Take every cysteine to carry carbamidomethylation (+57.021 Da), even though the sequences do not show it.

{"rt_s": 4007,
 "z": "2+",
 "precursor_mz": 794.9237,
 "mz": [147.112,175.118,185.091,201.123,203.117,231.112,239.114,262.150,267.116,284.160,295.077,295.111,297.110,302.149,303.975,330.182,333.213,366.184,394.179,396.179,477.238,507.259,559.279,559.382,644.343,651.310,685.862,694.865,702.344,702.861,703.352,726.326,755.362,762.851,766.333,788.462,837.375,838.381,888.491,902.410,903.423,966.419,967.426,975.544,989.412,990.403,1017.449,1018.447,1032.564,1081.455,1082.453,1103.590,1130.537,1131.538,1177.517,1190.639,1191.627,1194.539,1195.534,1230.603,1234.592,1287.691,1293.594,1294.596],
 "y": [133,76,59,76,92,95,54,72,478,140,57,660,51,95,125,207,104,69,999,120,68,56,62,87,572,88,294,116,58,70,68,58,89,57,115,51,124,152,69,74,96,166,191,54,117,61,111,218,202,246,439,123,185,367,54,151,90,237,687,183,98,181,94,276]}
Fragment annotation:
y1 147.11
y3 333.21
y5 559.38
y8 888.49
y9 975.54
y10 1032.56
y11 1103.59
y12 1190.64
y13 1287.69
y13++ 644.34
y14++ 694.87
b2 201.12
y14-H2O++ 685.86
b3-H2O 284.16
Ranking:
1. LSTPSAGSDVDIISVK (prob. 99%)
Precursor mass error: -1.7 ppm
Explained intensity: 21%
Cleavages seen: 10 of 15
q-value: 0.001
Observed mass: 1587.833 Da
Order taken from the database: L1-S2, D9-D11, S14-V15
Probably mixed in: M(+15.99)FVLDEADEM(+15.99)LSR/2 at m/z 794.36, with y1 175.12, y2 262.15, b2 295.11, b3 394.18, y5 651.31, y7 837.38, y8 966.42, y11 1293.59

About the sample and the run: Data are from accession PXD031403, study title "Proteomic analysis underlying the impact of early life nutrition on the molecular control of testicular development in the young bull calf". Sample: Bos taurus. Digested with trypsin. Fragmentation was carried out by HCD, with Q Exactive as the instrument.